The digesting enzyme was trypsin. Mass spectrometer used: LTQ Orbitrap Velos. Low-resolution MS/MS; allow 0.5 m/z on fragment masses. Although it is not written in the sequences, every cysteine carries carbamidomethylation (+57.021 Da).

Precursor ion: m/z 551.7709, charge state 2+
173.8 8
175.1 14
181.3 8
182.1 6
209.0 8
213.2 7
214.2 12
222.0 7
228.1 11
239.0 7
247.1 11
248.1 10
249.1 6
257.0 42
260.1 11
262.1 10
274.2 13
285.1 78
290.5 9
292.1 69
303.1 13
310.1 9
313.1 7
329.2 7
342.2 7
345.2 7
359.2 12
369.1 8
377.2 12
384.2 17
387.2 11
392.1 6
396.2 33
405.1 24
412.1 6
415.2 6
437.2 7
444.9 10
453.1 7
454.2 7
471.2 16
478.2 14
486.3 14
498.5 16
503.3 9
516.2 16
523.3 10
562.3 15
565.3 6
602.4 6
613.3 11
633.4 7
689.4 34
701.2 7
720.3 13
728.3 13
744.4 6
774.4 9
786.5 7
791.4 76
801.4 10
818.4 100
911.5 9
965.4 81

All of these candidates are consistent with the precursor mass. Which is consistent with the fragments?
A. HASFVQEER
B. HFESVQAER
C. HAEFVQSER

Candidate B, HFESVQAER.

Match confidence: 0.99
Interpreted peaks:
y(1) 175.1
y(4) 503.3
y(5) 602.4
y(6) 689.4
y(6)++ 345.2
y(7) 818.4
y(8) 965.4
b(2) 285.1
b(6) 728.3
b(3)-H2O 396.2
a(2) 257.0